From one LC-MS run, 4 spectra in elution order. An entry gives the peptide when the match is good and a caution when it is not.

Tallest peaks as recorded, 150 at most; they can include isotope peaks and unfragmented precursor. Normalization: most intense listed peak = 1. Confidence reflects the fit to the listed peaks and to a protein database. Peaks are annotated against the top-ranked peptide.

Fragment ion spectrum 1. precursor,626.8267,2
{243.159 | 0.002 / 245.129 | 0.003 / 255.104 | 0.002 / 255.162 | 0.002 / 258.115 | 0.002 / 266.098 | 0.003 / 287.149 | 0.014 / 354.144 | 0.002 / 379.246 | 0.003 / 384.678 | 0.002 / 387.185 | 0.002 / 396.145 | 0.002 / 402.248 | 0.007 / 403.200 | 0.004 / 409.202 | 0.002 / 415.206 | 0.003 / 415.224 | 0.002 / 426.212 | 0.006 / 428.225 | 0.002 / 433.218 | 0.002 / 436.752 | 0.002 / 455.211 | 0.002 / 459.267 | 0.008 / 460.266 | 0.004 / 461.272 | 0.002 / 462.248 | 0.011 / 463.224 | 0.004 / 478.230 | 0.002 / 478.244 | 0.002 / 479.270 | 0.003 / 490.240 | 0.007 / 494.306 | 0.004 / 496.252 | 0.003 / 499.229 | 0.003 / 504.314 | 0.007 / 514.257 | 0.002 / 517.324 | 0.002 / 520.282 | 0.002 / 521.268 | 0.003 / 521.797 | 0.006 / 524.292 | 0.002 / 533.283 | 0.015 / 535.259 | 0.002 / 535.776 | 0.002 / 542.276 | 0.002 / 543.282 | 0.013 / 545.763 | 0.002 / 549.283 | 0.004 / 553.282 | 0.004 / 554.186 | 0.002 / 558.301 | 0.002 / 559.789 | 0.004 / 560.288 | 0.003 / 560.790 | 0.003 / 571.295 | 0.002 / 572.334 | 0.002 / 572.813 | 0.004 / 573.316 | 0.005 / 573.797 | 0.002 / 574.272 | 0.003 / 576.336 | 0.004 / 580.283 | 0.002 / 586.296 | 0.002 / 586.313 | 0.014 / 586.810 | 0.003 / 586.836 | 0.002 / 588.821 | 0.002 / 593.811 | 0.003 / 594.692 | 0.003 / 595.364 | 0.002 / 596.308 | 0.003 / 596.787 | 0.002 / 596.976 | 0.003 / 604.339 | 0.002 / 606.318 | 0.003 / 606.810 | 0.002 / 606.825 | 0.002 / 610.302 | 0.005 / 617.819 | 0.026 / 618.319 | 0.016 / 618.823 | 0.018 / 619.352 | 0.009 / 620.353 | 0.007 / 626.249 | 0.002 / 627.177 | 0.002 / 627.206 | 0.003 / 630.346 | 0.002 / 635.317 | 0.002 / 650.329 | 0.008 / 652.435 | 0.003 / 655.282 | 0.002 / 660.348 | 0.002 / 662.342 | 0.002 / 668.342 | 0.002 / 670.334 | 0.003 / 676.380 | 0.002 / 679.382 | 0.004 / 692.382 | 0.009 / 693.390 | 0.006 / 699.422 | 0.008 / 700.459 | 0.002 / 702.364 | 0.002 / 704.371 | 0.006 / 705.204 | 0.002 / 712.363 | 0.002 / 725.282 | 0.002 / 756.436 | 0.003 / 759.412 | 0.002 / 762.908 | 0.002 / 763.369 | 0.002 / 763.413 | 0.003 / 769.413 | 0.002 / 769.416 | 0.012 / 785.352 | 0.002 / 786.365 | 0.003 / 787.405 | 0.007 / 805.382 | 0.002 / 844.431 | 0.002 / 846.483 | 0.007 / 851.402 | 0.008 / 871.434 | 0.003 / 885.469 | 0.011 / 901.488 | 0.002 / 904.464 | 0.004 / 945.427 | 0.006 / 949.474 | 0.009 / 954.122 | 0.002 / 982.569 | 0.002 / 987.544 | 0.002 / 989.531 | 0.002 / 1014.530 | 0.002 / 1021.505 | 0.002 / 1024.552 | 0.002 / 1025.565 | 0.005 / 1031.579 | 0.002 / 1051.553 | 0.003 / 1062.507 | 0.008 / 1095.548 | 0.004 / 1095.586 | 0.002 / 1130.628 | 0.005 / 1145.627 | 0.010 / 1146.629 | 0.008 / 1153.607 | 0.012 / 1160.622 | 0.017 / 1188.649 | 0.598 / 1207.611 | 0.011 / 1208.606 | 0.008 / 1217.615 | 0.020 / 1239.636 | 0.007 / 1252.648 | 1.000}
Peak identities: y4 402.248, y5 549.283, y6 650.329, y7 763.413, y9 949.474, y10^2 553.282, b4 490.240, b6 704.371, b7 851.402, b7^2 426.212, b9 1021.505, b2-NH3 287.149, b5-NH3 586.296, b7-CH4SO 787.405, a4 462.248, a6 676.380, precursor-H2O^2 617.819, precursor 1252.648, precursor-H2O^2 iso1 618.319, precursor-H2O^2 iso2 618.823
Suggested sequence: FRGELTM(ox)LGGR (60%)

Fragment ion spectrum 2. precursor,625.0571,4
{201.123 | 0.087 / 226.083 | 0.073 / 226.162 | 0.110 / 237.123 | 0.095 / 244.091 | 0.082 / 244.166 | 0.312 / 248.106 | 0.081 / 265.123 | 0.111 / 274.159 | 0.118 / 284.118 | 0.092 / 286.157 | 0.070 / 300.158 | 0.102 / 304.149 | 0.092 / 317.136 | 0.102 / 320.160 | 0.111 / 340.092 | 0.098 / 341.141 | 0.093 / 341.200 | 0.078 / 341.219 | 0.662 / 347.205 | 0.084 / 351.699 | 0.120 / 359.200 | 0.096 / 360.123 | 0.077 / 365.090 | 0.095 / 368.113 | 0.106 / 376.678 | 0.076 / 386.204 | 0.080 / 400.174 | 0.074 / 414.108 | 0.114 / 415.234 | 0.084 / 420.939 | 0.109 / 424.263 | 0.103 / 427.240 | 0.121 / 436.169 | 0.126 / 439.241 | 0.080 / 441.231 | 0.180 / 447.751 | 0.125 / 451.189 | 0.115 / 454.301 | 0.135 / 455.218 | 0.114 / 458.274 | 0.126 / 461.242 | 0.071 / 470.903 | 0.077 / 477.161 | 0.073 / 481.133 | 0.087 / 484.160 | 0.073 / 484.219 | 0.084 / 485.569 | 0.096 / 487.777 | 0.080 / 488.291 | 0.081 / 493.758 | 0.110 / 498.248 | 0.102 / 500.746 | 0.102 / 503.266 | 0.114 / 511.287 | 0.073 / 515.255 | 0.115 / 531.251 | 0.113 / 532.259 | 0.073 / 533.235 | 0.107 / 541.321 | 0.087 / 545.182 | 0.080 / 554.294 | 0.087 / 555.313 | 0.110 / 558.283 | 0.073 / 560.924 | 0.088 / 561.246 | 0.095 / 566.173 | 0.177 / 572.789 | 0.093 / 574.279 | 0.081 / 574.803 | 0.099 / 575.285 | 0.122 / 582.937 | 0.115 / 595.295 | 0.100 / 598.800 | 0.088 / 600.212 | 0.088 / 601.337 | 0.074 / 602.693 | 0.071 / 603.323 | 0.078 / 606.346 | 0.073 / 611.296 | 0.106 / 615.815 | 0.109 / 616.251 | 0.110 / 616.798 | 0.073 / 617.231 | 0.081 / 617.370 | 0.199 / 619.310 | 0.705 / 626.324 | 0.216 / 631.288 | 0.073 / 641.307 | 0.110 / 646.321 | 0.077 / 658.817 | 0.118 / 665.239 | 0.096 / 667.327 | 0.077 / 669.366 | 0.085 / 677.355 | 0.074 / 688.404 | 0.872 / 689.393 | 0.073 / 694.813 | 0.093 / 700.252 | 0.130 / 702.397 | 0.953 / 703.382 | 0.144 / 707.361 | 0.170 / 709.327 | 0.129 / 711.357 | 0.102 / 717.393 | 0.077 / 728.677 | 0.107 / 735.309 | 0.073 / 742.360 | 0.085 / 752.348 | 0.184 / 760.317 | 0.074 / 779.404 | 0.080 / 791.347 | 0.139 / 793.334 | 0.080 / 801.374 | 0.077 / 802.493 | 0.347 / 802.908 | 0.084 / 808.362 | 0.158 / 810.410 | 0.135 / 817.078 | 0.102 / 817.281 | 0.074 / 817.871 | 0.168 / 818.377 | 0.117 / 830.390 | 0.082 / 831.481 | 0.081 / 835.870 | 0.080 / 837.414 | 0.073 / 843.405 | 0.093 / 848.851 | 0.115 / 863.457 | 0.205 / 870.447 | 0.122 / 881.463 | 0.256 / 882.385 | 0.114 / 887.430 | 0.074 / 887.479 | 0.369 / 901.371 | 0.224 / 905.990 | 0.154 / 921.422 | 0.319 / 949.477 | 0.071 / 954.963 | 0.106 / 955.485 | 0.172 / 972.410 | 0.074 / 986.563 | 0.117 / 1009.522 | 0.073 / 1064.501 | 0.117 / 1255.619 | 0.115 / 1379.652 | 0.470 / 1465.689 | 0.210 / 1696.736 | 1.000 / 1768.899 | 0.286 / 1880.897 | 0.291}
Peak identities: y2 244.166, y3 341.219, y4 454.301, y5 617.370, y6 688.404, b7 881.463, b7^2 441.231, b10^2 616.798, b11 1379.652, b13^2 791.347, b14 1696.736, b14^2 848.851, b4-NH3 531.251, b7-H2O 863.457, a2 201.123, internal-DIA 300.158, b4-NH3 iso1 532.259
Suggested sequence: IDYRPVHSYTM(ox)SDDIAYIPPK (90%)
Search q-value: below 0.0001 | From protein: Succinate dehydrogenase flavoprotein subunit (CCNA_03642, A0A0H3CCQ9) | Residues: 571-591 | Organism: Caulobacter vibrioides | Residues whose order the peaks leave open: I1-H7, S8-T10, S12-D13, P20-K21
Further peaks fit a co-eluting peptide: YTVGQPFVSPR [z=2] - y4 458.274, b6 646.321, y6 702.397, y8 887.479

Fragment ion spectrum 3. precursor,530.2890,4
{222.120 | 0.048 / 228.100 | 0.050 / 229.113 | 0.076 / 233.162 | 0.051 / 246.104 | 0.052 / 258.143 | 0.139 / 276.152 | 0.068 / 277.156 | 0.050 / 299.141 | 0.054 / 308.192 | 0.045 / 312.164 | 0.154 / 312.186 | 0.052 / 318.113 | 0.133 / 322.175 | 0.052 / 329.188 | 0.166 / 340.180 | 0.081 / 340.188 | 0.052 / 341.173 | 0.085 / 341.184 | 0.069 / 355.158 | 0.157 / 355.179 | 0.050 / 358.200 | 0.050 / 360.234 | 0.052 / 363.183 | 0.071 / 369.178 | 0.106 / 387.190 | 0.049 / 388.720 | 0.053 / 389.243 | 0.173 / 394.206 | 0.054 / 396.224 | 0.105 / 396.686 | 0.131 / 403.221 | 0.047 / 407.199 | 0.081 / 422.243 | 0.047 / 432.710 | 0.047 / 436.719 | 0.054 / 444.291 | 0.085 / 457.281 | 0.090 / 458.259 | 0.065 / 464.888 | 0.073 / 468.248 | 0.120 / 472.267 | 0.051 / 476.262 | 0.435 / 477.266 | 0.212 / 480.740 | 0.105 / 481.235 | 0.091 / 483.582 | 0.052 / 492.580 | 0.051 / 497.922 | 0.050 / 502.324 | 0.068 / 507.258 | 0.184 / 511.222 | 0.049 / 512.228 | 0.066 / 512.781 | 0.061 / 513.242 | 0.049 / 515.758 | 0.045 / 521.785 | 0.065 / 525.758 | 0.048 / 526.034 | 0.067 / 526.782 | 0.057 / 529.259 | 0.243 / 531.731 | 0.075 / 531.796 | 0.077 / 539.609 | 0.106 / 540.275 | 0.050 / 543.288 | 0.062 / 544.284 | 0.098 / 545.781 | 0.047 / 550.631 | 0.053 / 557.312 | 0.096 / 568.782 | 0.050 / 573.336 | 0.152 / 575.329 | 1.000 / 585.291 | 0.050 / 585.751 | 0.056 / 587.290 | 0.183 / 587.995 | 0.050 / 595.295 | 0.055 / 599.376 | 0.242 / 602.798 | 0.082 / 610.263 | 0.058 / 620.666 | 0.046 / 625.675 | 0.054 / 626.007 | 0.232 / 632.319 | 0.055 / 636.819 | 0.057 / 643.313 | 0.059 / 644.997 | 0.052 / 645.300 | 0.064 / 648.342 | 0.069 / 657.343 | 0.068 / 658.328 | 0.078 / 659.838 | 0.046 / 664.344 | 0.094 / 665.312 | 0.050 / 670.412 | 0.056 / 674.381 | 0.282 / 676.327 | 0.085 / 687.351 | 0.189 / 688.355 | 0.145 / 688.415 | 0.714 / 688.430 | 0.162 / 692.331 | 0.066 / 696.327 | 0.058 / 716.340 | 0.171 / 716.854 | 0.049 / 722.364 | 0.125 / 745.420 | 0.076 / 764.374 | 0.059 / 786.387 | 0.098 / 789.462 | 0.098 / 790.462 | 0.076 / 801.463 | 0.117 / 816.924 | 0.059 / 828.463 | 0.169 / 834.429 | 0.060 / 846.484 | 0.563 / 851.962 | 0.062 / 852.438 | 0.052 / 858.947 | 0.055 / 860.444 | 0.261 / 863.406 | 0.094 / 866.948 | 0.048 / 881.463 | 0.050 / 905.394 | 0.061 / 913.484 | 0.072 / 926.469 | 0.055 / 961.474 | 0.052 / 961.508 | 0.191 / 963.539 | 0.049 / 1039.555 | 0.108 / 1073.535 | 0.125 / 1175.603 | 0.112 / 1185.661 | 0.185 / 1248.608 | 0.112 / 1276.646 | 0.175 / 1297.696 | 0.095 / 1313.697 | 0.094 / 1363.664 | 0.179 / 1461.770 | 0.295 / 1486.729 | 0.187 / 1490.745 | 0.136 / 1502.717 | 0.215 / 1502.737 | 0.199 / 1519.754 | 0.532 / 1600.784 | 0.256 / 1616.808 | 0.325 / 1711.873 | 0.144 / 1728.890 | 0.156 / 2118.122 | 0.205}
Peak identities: y2 276.152, y3 389.243, y4 502.324, y5 599.376, y6 670.412, y10 1185.661, y12 1461.770, y15^2 881.463, y16^3 625.675, b6^2 329.188, b10^2 602.798, b12^3 483.582, b13 1519.754, b13^3 507.258, b14 1616.808, b14^3 539.609, y2-H2O 258.143, y11-NH3 1297.696, b3-NH3 340.188, b4-H2O 396.224, b5-NH3 512.228, b7-NH3^2 394.206, b12-NH3^2 716.340, b13-NH3 1502.737, b15-H2O 1711.873, b16-NH3^2 913.484, precursor-NH3^4 526.034, precursor 2118.122, internal-RPFA 472.267
Suggested sequence: KDLGDKFEDRPFAPIIEK (90%)
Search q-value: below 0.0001 | From protein: Multifunctional fatty acid oxidation complex subunit alpha FadJ (CCNA_00074, A0A0H3C4F3) | Residues: 567-584 | Organism: Caulobacter vibrioides | Residues whose order the peaks leave open: K1-D2, G4-K6, F7-E8, D9-R10, P11-F12, E17-K18
Further peaks fit a co-eluting peptide: VDGTLVFPGR [z=2] - y4 476.262, y5 575.329, y6 688.415, y7 789.462, y8 846.484, y9 961.508

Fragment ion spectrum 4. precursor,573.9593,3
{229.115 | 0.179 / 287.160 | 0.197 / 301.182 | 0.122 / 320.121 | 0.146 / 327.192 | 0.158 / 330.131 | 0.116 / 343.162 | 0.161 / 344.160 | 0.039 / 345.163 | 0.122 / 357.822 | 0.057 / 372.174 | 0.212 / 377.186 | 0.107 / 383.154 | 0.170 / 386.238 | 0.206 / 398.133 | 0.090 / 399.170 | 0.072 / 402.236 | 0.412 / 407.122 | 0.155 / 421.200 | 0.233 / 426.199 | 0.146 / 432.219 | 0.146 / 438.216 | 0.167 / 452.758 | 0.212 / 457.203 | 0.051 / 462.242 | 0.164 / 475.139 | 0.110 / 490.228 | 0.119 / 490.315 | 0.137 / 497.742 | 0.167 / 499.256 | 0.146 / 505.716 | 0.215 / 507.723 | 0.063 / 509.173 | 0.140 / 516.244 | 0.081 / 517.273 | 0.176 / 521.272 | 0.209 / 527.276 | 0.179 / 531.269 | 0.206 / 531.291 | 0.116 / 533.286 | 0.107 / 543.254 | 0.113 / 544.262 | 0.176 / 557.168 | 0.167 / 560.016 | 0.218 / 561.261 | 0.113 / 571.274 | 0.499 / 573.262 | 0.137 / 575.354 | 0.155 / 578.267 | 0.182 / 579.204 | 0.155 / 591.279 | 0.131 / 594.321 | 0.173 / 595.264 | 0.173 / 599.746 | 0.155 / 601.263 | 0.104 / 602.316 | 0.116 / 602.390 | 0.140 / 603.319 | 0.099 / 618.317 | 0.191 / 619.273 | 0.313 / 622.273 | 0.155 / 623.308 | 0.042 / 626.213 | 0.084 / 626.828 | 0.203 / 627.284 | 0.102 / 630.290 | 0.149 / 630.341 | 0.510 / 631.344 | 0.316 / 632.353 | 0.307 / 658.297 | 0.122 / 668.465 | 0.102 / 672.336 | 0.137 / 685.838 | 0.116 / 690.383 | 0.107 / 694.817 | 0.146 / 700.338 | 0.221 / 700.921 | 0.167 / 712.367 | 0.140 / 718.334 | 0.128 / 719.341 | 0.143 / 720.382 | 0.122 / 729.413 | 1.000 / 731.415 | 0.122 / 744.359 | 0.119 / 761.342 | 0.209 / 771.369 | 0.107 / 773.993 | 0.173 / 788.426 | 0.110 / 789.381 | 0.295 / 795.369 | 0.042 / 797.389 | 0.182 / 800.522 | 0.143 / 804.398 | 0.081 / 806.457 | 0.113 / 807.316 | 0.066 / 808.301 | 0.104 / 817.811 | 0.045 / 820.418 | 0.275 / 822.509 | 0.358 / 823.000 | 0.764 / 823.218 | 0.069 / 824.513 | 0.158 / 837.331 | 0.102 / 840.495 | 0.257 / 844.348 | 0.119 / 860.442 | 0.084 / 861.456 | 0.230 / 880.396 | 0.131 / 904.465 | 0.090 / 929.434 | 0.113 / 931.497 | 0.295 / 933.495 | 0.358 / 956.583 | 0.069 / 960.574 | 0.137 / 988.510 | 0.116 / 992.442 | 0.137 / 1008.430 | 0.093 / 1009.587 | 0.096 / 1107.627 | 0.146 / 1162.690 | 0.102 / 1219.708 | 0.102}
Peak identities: y3 301.182, y4 402.236, y5 531.269, y6 630.341, y7 729.413, y8 860.442, y9 931.497, b6 571.274, b7 718.334, b8 789.381, b7-H2O 700.338, b8-H2O 771.369, internal-EAE 330.131, internal-AAEA 343.162, y6 iso1 631.344
Suggested sequence: VAAEAEFAAMVVETGPK (99%)
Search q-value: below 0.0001 | From protein: 3-hydroxyacyl-[acyl-carrier-protein] dehydratase FabZ (fabZ, B8GWR2) | Residues: 142-158 | Organism: Caulobacter vibrioides | Residues whose order the peaks leave open: V1-E6, G15-K17

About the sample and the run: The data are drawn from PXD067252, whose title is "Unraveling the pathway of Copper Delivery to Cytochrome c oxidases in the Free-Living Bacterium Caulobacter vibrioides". Sample origin: Caulobacter vibrioides NA1000. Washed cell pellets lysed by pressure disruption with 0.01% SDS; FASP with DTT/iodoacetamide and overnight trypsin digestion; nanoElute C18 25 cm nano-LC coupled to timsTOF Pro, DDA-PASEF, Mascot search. Digestion was done with trypsin. Recorded on timsTOF Pro.